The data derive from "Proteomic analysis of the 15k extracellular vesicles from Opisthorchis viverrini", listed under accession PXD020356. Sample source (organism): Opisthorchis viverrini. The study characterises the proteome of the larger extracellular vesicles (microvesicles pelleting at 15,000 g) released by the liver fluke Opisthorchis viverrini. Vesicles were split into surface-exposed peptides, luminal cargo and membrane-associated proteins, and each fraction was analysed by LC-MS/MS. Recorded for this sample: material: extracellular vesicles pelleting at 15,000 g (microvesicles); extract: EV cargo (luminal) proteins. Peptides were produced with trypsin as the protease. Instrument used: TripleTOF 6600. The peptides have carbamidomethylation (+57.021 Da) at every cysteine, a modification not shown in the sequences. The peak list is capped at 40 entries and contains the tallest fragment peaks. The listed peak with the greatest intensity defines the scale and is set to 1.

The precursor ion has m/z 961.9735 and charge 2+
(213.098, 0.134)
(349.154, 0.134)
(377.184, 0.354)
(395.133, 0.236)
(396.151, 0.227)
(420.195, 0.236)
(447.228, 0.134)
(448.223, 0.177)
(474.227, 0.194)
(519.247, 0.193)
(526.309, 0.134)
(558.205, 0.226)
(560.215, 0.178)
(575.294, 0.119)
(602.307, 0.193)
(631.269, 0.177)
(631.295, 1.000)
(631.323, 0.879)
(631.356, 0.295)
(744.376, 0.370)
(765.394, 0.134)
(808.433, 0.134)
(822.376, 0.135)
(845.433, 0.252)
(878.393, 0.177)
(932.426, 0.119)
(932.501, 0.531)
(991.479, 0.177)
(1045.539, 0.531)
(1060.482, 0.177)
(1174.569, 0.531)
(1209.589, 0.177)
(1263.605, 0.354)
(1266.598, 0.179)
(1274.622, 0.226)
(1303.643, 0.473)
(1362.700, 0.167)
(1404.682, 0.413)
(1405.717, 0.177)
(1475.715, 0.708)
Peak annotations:
631.295 → y6+
1475.715 → y14+
1045.539 → y10+
1303.643 → y12+
1404.682 → y13+
744.376 → y7+
377.184 → b3+
845.433 → y8+
1274.622 → b12-H2O+
519.247 → b5+
448.223 → b4+
878.393 → b8+
991.479 → b9+
1060.482 → b10-H2O+
822.376 → y16-NH3++
447.228 → y4+
Ranking:
1) VYNAATEELSTLPSNDAK | 99%
Mods: none
Molecular formula: C82H131N21O32
Precursor mass error: +2.9 ppm
Neutral mass: 1921.932 Da